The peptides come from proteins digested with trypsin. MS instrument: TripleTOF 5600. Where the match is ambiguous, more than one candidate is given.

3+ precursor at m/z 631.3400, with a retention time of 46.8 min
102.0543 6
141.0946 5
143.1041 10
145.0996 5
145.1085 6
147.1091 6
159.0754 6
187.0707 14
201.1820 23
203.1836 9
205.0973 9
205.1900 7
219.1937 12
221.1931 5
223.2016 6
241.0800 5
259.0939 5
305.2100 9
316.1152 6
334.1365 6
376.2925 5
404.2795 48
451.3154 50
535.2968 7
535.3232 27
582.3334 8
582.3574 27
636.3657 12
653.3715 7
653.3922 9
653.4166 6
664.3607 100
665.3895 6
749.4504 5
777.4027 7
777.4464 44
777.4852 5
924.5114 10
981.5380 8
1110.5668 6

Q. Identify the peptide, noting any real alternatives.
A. (itraq8)-VMEIFGEEAMK(itraq8) 99%

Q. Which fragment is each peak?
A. 451.3154: y1 +K(itraq8); 582.3574: y2 +M; 653.3922: y3 +A; 404.2795: b1 +(itraq8)-V; 535.3232: b2 +M; 664.3607: b3 +E; 777.4464: b4 +I; 924.5114: b5 +F; 981.5380: b6 +G; 1110.5668: b7 +E; 636.3657: a3; 749.4504: a4; 159.0754: internal GE-CO; 187.0707: internal GE; 205.0973: internal FG; 316.1152: internal GEE; 334.1365: internal FGE; 102.0543: immonium E; 305.2100: whole tag

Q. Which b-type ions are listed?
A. b1, b2, b3, b4, b5, b6 and b7.

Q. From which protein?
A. GTPase, IMAP family member 5 (GIMAP5, A0ABI8AB90), residues 143 to 153.

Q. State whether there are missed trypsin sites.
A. None present.

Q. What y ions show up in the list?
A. y1, y2 and y3.